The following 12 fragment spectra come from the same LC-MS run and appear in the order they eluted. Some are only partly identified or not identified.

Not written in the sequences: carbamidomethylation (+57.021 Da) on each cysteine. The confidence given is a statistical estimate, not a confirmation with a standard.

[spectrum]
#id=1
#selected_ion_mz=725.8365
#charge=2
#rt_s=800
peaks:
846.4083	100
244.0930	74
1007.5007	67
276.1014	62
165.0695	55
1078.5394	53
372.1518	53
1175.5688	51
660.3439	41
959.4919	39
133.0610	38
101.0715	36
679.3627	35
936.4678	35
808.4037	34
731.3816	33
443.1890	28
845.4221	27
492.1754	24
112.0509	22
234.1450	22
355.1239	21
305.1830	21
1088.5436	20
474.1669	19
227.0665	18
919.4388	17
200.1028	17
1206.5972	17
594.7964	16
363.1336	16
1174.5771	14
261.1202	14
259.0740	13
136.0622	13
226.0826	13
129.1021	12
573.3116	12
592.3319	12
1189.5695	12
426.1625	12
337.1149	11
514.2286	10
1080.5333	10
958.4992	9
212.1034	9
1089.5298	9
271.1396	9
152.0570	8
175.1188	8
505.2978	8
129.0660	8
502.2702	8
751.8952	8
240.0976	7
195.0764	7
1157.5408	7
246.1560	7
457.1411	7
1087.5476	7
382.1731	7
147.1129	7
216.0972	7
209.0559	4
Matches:
1) M(+15.99)QSEIN(+0.98)ASAQQAR - 0.90
Elemental formula: C56H95N19O24S | Matched intensity: 36% | Bonds covered: 10 of 12
Peak identities: 175.12 (y1), 246.16 (y2), 502.27 (y4), 573.31 (y5), 660.34 (y6), 731.38 (y7), 846.41 (y8), 959.49 (y9), 1088.54 (y10), 1175.57 (y11), 276.10 (b2), 363.13 (b3), 492.18 (b4), 212.10 (b2-CH4SO), 259.07 (b2-NH3), 474.17 (b4-H2O), 101.07 (imm. Q), 1089.53 (y10 isotope)

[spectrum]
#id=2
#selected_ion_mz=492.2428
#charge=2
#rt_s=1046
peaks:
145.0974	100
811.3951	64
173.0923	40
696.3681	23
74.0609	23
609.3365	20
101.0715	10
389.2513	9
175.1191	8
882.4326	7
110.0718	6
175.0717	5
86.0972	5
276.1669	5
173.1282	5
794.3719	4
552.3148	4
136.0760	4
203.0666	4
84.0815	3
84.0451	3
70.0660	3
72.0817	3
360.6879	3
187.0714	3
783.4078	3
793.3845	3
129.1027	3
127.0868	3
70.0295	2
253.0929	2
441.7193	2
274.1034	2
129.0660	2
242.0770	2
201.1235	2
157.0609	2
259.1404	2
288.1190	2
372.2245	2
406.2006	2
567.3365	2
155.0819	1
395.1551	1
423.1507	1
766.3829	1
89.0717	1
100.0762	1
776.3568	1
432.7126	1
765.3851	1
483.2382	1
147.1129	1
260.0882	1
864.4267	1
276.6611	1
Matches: no confident match

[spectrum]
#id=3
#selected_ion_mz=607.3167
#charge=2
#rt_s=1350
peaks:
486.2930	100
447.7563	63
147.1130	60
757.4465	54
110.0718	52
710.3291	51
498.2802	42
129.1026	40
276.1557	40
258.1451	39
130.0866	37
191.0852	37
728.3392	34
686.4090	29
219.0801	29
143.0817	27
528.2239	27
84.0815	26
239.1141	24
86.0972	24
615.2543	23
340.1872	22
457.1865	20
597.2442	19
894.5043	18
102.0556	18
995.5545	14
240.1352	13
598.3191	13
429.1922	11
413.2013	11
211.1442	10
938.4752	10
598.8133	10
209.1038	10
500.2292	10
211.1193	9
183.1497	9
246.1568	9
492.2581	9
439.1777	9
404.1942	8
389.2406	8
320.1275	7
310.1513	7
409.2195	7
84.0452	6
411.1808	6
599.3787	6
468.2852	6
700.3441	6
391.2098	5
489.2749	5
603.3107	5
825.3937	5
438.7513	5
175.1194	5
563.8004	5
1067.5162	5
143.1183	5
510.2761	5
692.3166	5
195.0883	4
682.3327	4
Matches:
1) SMTHASIPLEK - 0.99
Elemental formula: C52H88N14O17S | Matched intensity: 90% | Bonds covered: 10 of 10
Peak identities: 147.11 (y1), 276.16 (y2), 389.24 (y3), 486.29 (y4), 599.38 (y5), 686.41 (y6), 757.45 (y7), 894.50 (y8), 447.76 (y8++), 995.55 (y9), 498.28 (y9++), 563.80 (y10++), 219.08 (b2), 320.13 (b3), 457.19 (b4), 528.22 (b5), 615.25 (b6), 728.34 (b7), 825.39 (b8), 413.20 (b8++), 938.48 (b9), 1067.52 (b10), 129.10 (y1-H2O), 130.09 (y1-NH3), 258.15 (y2-H2O), 468.29 (y4-H2O), 438.75 (y8-H2O++), 489.27 (y9-H2O++), 439.18 (b4-H2O), 597.24 (b6-H2O), 710.33 (b7-H2O), 404.19 (b8-H2O++), 191.09 (a2), 429.19 (a4), 500.23 (a5), 700.34 (a7), 183.15 (internal IP-CO), 209.10 (internal HA), 211.12 (internal TH-CO), 211.14 (internal IP), 239.11 (internal TH), 310.15 (internal THA), 340.19 (internal PLE), 409.22 (internal HASI), 84.05 (imm. E-H2O), 84.08 (imm. K-NH3), 86.10 (imm. L/I), 102.06 (imm. E), 110.07 (imm. H)

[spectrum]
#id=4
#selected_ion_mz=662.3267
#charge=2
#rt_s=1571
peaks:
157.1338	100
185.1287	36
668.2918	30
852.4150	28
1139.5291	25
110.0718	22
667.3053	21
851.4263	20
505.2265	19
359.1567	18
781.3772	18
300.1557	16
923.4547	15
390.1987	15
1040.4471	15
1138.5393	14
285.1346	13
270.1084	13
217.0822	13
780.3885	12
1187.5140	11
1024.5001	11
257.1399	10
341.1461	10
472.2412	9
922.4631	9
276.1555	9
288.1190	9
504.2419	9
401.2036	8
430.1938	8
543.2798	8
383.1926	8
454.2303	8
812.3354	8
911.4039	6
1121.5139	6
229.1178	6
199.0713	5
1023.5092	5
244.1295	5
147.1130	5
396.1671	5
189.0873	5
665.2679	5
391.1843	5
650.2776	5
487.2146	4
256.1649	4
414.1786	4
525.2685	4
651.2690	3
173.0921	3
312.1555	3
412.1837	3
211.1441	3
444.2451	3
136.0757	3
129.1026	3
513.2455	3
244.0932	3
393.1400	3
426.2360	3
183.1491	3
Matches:
1) AIDTAAIYN(+0.98)NEK - 0.60
2) AIDTAAIYNN(+0.98)EK - 0.35
The fragments leave the site open.
Peak identities (first sequence): 147.11 (y1), 276.16 (y2), 390.20 (y3), 505.23 (y4), 668.29 (y5), 781.38 (y6), 852.42 (y7), 923.45 (y8), 1024.50 (y9), 1139.53 (y10), 185.13 (b2), 300.16 (b3), 401.20 (b4), 472.24 (b5), 543.28 (b6), 129.10 (y1-H2O), 487.21 (y4-H2O), 650.28 (y5-H2O), 651.27 (y5-NH3), 504.24 (y9-NH3++), 1121.51 (y10-H2O), 383.19 (b4-H2O), 454.23 (b5-H2O), 525.27 (b6-H2O), 157.13 (a2), 444.25 (a5), 173.09 (internal TA), 189.09 (internal DT-CO), 199.07 (internal DT-H2O), 217.08 (internal DT), 229.12 (internal ID), 244.09 (internal NE), 244.13 (internal TAA), 256.16 (internal AAI), 270.11 (internal DTA-H2O), 288.12 (internal DTA), 359.16 (internal DTAA), 393.14 (internal YN(+0.98)N), 136.08 (imm. Y)

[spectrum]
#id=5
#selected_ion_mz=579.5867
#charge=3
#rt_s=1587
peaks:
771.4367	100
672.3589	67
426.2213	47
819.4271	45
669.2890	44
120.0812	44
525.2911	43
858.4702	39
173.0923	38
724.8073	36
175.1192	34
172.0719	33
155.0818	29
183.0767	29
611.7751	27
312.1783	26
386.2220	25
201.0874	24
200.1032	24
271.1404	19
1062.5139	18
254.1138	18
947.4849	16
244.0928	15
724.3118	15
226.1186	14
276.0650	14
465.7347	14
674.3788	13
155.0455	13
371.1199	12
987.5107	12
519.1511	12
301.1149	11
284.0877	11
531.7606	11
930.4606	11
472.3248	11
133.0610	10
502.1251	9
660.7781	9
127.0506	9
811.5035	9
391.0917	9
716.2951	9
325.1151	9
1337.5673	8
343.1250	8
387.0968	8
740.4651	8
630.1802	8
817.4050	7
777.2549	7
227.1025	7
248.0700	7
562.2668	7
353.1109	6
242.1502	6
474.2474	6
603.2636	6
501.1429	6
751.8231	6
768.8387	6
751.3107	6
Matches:
1) EAAQN(+0.98)CDQFFVNHR - 0.75
Peak identities: 175.12 (y1), 312.18 (y2), 426.22 (y3), 525.29 (y4), 672.36 (y5), 819.43 (y6), 947.48 (y7), 474.25 (y7++), 1062.51 (y8), 531.76 (y8++), 611.78 (y9++), 1337.57 (y10), 669.29 (y10++), 768.84 (y12++), 201.09 (b2), 930.46 (y7-NH3), 465.73 (y7-NH3++), 603.26 (y9-NH3++), 660.78 (y10-NH3++), 724.31 (y11-H2O++), 724.81 (y11-NH3++), 183.08 (b2-H2O), 254.11 (b3-H2O), 173.09 (a2), 200.10 (internal AQ), 244.09 (internal QN(+0.98)), 248.07 (internal N(+0.98)C-CO), 271.14 (internal AAQ), 276.07 (internal N(+0.98)C), 391.09 (internal N(+0.98)CD), 519.15 (internal QN(+0.98)CD), 120.08 (imm. F)

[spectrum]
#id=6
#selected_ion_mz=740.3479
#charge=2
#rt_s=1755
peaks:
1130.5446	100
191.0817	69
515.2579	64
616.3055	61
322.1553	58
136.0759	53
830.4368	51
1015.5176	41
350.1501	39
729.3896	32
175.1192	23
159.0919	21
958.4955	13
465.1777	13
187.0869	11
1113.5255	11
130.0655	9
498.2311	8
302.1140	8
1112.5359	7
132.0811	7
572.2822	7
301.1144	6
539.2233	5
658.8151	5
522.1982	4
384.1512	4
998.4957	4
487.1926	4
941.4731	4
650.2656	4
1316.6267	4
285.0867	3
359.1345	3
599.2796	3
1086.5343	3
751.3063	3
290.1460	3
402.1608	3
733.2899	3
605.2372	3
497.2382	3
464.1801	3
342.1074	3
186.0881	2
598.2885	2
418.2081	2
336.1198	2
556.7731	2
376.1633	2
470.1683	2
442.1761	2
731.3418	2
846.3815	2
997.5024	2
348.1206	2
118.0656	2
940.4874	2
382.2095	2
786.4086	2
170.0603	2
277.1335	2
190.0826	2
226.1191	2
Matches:
1) YWN(+0.98)GQTITPQDR - 0.99
Elemental formula: C65H94N18O22 | Matched intensity: 81% | Bonds covered: 11 of 11
Peak identities: 175.12 (y1), 290.15 (y2), 418.21 (y3), 515.26 (y4), 616.31 (y5), 729.39 (y6), 830.44 (y7), 958.50 (y8), 1015.52 (y9), 1130.54 (y10), 1316.63 (y11), 658.82 (y11++), 350.15 (b2), 465.18 (b3), 522.20 (b4), 751.31 (b6), 498.23 (y4-NH3), 599.28 (y5-NH3), 940.49 (y8-H2O), 941.47 (y8-NH3), 997.50 (y9-H2O), 998.50 (y9-NH3), 1112.54 (y10-H2O), 1113.53 (y10-NH3), 556.77 (y10-H2O++), 733.29 (b6-H2O), 846.38 (b7-H2O), 322.16 (a2), 731.34 (precursor-H2O++), 186.09 (internal GQ), 226.12 (internal PQ), 301.11 (internal N(+0.98)GQ), 302.11 (internal WN(+0.98)), 359.13 (internal WN(+0.98)G), 402.16 (internal N(+0.98)GQT), 487.19 (internal WN(+0.98)GQ), 136.08 (imm. Y), 159.09 (imm. W)

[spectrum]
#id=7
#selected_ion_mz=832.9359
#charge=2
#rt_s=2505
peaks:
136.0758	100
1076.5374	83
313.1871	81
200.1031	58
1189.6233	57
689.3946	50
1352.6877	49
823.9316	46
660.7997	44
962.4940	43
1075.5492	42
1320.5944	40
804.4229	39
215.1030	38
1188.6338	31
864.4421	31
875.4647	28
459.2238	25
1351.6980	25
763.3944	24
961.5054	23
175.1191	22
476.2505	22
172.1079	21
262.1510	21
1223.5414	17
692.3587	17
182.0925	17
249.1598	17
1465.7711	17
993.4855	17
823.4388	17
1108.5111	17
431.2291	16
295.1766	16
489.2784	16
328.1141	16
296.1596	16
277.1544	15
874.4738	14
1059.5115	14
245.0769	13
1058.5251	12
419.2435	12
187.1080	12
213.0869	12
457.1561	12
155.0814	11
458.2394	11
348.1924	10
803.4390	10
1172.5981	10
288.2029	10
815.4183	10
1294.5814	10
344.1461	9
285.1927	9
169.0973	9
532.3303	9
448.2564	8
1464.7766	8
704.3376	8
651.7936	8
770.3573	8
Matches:
1) QALYLNSAN(+0.98)SINISR - 0.95
Elemental formula: C71H117N21O25 | Matched intensity: 61% | Bonds covered: 11 of 14
Peak identities: 175.12 (y1), 262.15 (y2), 489.28 (y4), 689.39 (y6), 804.42 (y7), 875.46 (y8), 962.49 (y9), 1076.54 (y10), 1189.62 (y11), 1352.69 (y12), 1465.77 (y13), 200.10 (b2), 313.19 (b3), 476.25 (b4), 1058.53 (y10-H2O), 1059.51 (y10-NH3), 1172.60 (y11-NH3), 182.09 (b2-H2O), 295.18 (b3-H2O), 296.16 (b3-NH3), 458.24 (b4-H2O), 459.22 (b4-NH3), 172.11 (a2), 285.19 (a3), 448.26 (a4), 823.93 (precursor-H2O++), 249.16 (internal LY-CO), 277.15 (internal LY), 348.19 (internal ALY), 136.08 (imm. Y)

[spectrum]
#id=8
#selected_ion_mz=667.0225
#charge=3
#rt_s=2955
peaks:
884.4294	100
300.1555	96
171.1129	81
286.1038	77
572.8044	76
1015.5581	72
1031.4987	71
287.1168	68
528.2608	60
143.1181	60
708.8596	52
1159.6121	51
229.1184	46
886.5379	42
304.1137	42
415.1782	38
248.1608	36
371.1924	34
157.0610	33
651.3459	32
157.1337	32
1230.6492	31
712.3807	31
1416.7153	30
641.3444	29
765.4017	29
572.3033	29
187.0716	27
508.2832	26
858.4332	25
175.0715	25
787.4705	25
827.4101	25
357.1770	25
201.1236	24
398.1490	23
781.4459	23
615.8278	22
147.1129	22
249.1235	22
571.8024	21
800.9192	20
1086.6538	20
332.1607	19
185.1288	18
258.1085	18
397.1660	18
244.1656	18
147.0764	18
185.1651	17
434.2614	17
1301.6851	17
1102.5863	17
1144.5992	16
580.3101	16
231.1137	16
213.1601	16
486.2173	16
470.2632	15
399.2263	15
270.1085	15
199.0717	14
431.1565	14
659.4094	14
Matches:
1) VAIDAIN(+0.98)AAGSPHSFLSVTK - 0.99
Elemental formula: C89H143N23O29 | Matched intensity: 43% | Bonds covered: 14 of 19
Peak identities: 147.11 (y1), 248.16 (y2), 434.26 (y4), 781.45 (y7), 1015.56 (y9), 508.28 (y9++), 1102.59 (y10), 1159.61 (y11), 580.31 (y11++), 1230.65 (y12), 615.83 (y12++), 1301.69 (y13), 651.35 (y13++), 1416.72 (y14), 708.86 (y14++), 765.40 (y15++), 800.92 (y16++), 858.43 (y17++), 171.11 (b2), 399.23 (b4), 470.26 (b5), 143.12 (a2), 258.11 (internal N(+0.98)AA), 300.16 (internal AID), 371.19 (internal AIDA), 415.18 (internal DAIN(+0.98))

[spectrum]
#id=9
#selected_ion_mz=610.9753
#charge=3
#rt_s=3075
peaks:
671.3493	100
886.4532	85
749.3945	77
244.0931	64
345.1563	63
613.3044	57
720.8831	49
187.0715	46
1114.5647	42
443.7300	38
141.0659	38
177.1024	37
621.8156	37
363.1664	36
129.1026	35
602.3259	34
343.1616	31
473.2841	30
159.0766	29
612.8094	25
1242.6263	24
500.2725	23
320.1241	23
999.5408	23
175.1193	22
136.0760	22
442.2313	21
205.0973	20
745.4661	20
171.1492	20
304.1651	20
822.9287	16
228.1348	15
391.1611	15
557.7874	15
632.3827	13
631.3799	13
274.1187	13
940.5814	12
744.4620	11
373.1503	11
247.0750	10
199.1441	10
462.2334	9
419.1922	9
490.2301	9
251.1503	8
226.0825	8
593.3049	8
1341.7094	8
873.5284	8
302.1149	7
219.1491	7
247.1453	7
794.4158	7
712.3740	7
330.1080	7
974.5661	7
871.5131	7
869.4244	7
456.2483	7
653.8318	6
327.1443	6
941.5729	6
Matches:
1) ADGFVVQDIHFEGLQR - 0.99
Elemental formula: C82H123N23O25 | Matched intensity: 79% | Bonds covered: 12 of 15
Peak identities: 175.12 (y1), 473.28 (y4), 602.33 (y5), 749.39 (y6), 886.45 (y7), 443.73 (y7++), 999.54 (y8), 500.27 (y8++), 1114.56 (y9), 557.79 (y9++), 1242.63 (y10), 621.82 (y10++), 671.35 (y11++), 720.88 (y12++), 794.42 (y13++), 822.93 (y14++), 187.07 (b2), 244.09 (b3), 391.16 (b4), 490.23 (b5), 869.42 (y7-NH3), 612.81 (y10-H2O++), 613.30 (y10-NH3++), 712.37 (y12-NH3++), 226.08 (b3-H2O), 373.15 (b4-H2O), 159.08 (a2), 363.17 (a4), 462.23 (a5), 171.15 (internal VV-CO), 177.10 (internal GF-CO), 199.14 (internal VV), 205.10 (internal GF), 219.15 (internal FV-CO), 228.13 (internal VQ), 247.15 (internal FV), 251.15 (internal IH), 304.17 (internal GFV), 320.12 (internal DGF), 343.16 (internal VQD), 419.19 (internal DGFV), 442.23 (internal VVQD), 456.25 (internal VQDI)

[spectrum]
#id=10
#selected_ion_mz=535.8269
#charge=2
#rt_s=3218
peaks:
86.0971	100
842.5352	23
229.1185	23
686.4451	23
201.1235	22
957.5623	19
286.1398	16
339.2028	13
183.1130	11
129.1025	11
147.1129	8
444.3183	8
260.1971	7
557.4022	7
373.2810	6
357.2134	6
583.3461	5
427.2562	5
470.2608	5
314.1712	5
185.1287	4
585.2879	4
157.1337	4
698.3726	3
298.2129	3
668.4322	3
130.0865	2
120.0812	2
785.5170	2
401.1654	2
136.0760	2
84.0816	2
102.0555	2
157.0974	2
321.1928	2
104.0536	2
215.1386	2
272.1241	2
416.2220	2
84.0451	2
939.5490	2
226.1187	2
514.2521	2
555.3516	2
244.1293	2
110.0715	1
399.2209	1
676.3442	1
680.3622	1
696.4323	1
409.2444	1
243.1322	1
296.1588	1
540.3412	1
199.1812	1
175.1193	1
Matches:
1) LN(+0.98)GVEIALLK - 0.99
Elemental formula: C49H87N11O15 | Matched intensity: 83% | Bonds covered: 9 of 9
Peak identities: 147.11 (y1), 260.20 (y2), 373.28 (y3), 444.32 (y4), 557.40 (y5), 686.45 (y6), 785.52 (y7), 842.54 (y8), 957.56 (y9), 229.12 (b2), 286.14 (b3), 514.25 (b5), 698.37 (b7), 129.10 (y1-H2O), 130.09 (y1-NH3), 668.43 (y6-H2O), 939.55 (y9-H2O), 680.36 (b7-H2O), 201.12 (a2), 157.10 (internal GV), 157.13 (internal IA-CO), 185.13 (internal IA), 215.14 (internal EI-CO), 243.13 (internal EI), 272.12 (internal N(+0.98)GV), 296.16 (internal EIA-H2O), 298.21 (internal IAL), 314.17 (internal EIA), 399.22 (internal GVEI), 401.17 (internal N(+0.98)GVE), 427.26 (internal EIAL), 84.05 (imm. E-H2O), 84.08 (imm. K-NH3), 86.10 (imm. L/I), 102.06 (imm. E)

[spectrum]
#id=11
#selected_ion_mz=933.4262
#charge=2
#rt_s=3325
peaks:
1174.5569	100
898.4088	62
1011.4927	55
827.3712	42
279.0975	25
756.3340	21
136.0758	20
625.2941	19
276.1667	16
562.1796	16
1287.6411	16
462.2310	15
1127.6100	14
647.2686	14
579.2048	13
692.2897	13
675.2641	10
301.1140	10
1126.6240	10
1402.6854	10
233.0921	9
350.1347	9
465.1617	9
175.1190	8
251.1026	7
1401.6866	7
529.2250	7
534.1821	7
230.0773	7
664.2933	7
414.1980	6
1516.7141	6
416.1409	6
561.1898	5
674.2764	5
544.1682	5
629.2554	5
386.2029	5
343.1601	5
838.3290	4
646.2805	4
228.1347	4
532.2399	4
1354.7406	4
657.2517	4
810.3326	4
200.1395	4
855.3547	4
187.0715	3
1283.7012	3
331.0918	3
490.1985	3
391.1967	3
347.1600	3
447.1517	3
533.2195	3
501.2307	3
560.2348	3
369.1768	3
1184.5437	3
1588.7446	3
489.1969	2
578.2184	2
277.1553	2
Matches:
1) YDAN(+0.98)NIYLAAMYGETR - 0.95
Elemental formula: C82H120N20O28S | Matched intensity: 82% | Bonds covered: 13 of 15
Peak identities: 175.12 (y1), 276.17 (y2), 462.23 (y4), 625.29 (y5), 756.33 (y6), 827.37 (y7), 898.41 (y8), 1011.49 (y9), 1174.56 (y10), 1287.64 (y11), 1401.69 (y12), 1516.71 (y13), 279.10 (b2), 350.13 (b3), 465.16 (b4), 579.20 (b5), 692.29 (b6), 855.35 (b7), 447.15 (b4-H2O), 561.19 (b5-H2O), 562.18 (b5-NH3), 674.28 (b6-H2O), 675.26 (b6-NH3), 838.33 (b7-NH3), 251.10 (a2), 664.29 (a6), 187.07 (internal DA), 200.14 (internal NI-CO), 228.13 (internal NI), 230.08 (internal N(+0.98)N), 277.16 (internal IY), 301.11 (internal AN(+0.98)N), 343.16 (internal N(+0.98)NI), 391.20 (internal NIY), 414.20 (internal AN(+0.98)NI), 416.14 (internal DAN(+0.98)N), 136.08 (imm. Y), 1402.69 (y12 isotope)

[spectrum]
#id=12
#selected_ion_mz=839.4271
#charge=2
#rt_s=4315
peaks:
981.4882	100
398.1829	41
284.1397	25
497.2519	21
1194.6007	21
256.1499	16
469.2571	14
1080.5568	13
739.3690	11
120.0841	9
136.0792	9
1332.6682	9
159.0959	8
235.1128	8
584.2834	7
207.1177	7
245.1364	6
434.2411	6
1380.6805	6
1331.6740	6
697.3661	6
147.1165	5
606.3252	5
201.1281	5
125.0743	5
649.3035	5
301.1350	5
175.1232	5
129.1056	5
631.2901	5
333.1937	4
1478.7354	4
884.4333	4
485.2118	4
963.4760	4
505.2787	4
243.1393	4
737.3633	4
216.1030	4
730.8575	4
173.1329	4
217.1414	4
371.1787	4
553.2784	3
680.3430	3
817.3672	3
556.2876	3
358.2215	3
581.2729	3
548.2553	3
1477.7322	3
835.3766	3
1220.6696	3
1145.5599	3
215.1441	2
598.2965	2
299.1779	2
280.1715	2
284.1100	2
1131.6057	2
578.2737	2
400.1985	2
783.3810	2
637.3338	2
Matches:
1) ISPWNVPFMTATWK - 0.99
Elemental formula: C81H116N18O19S | Matched intensity: 67% | Bonds covered: 11 of 13
Peak identities: 333.19 (y2), 434.24 (y3), 505.28 (y4), 606.33 (y5), 737.36 (y6), 884.43 (y7), 981.49 (y8), 1080.56 (y9), 1194.60 (y10), 1380.68 (y11), 1477.73 (y12), 739.37 (y12++), 598.30 (b5), 697.37 (b6), 129.11 (y1-H2O), 963.48 (y8-H2O), 730.86 (y12-NH3++), 581.27 (b5-NH3), 680.34 (b6-NH3), 256.15 (internal PW-CO), 284.14 (internal PW), 301.14 (internal WN), 398.18 (internal PWN), 400.20 (internal WNV), 485.21 (internal SPWN), 497.25 (internal PWNV), 548.26 (internal PFMTA), 649.30 (internal PFMTAT), 1478.74 (y12 isotope)

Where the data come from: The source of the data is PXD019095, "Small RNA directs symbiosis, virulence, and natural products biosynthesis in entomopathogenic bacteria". Species sampled: Photorhabdus laumondii. Peptides were generated by digestion with trypsin. Spectra from Q Exactive.